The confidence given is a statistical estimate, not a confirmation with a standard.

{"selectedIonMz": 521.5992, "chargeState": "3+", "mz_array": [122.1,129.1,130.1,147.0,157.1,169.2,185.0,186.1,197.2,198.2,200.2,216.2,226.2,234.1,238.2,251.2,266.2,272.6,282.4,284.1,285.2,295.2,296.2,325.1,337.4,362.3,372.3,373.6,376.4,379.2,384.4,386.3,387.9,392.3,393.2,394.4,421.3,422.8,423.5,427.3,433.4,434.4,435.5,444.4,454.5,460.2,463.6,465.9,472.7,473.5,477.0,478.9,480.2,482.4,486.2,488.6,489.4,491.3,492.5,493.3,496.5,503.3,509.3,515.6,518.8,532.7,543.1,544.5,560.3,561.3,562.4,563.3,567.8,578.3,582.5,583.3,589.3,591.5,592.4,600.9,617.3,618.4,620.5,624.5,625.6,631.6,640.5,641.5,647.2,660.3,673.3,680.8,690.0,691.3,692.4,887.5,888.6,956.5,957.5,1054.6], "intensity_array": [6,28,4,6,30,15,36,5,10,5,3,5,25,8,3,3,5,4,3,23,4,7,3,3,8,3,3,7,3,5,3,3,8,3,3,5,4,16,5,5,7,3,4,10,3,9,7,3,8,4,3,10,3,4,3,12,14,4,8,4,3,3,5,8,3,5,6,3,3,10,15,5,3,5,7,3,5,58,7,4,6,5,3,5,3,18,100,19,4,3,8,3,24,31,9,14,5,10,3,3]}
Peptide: SPVPKS[Phospho]PVEEAKSK (confident)
Theoretical neutral mass: 1561.7753 Da | Error: +0.3 ppm | Share of listed intensity explained: 52% | Backbone bonds with an ion: 9 of 13 | Protein: Neurofilament medium polypeptide (NEFM, P07197) | Position in protein: 680-693 | Taxon: Homo sapiens | Order not fixed by the main ion series: S1-P2, P4-K5, P7-V8, E10-A11
Peak assignments:
129.1 y1-H2O
147.0 y1
157.1 a2
185.0 b2
234.1 y2
284.1 b3
362.3 y3
387.9 b8-H3PO4 2+
444.4 y8 2+
460.2 y12 3+ or y13-H3PO4 3+
478.9 y9-H3PO4 2+
491.3 b5-H2O
509.3 b5
562.4 y5
563.3 y5 iso1
578.3 b6-H3PO4
591.5 y11-H3PO4 2+ or y10 2+
640.5 y11 2+
673.3 y6-H2O
690.0 y12 2+
691.3 y6
692.4 y6 iso1
887.5 y8
888.6 y8 iso1
956.5 y9-H3PO4
957.5 y9-H3PO4 iso1

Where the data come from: The origin of the sample is Homo sapiens. Recorded for this sample: material: formalin-fixed paraffin-embedded brain tissue; clinical group: normal brain. Spectra from Orbitrap Fusion Lumos. Low-resolution MS/MS; allow 0.5 m/z on fragment masses.